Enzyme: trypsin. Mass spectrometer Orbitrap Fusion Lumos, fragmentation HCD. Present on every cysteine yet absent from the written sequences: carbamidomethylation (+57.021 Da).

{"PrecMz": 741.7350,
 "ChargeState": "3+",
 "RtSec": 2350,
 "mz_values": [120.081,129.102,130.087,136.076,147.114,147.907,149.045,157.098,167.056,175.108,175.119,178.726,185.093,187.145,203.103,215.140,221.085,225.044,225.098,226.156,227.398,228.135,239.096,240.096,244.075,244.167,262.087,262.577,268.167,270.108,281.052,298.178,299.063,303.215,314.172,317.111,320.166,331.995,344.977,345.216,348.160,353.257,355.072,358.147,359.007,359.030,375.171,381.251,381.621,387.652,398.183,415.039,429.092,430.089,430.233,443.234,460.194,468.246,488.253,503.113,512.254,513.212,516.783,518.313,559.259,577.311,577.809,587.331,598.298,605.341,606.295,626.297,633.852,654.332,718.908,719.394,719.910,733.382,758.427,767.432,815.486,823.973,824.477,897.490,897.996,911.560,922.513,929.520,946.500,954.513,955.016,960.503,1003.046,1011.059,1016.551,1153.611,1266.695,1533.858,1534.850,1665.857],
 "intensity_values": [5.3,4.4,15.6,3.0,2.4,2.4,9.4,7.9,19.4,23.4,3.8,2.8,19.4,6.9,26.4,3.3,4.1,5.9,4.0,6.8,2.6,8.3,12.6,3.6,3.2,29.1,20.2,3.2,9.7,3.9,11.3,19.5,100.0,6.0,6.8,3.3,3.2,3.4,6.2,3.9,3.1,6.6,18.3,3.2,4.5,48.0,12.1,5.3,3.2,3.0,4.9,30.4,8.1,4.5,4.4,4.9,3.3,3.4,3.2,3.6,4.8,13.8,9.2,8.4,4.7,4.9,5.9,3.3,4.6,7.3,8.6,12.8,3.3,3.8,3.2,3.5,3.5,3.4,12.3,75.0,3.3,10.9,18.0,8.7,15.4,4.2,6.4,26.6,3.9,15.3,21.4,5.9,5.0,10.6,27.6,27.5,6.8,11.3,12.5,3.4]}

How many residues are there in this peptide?
20 residues.

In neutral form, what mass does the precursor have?
(m/z − 1.00728) × 3 = 2222.183 Da.

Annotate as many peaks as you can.
y1-H2O at 129.102; y1-NH3 at 130.087; y1 at 147.114; a2 at 175.108; b2-H2O at 185.093; b2 at 203.103; y2-H2O at 226.156; y2 at 244.167; int(LPG) at 268.167; b3-H2O at 298.178; y3 at 345.216; int(LNM[+15.9949]) at 375.171; int(LPGL) at 381.251; b4 at 430.233; int(LNM[+15.9949]L) at 488.253; int(PGLIH) at 518.313; b5-H2O at 559.259; y10++ at 577.311; y10++ isotope at 577.809; int(PGLIHS) at 605.341; y5 at 606.295; y11++ at 633.852; y13++ at 718.908; y14-H2O++ at 758.427; y14++ at 767.432; y15++ at 823.973; y15++ isotope at 824.477; y16++ at 897.490; y16++ isotope at 897.996; y17-CH4SO++ at 922.513; y8 at 929.520; y17++ at 954.513; y17++ isotope at 955.016; y18++ at 1011.059; y9 at 1016.551; y10 at 1153.611; y11 at 1266.695; y14 at 1533.858; y14 isotope at 1534.850

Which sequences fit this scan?
TTLNM[+15.9949]LPGLIHSPLICTTPK (99%)

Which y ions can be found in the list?
y1, y2, y3, y5, y8, y9, y10, y11, y13, y14, y15, y16, y17 and y18.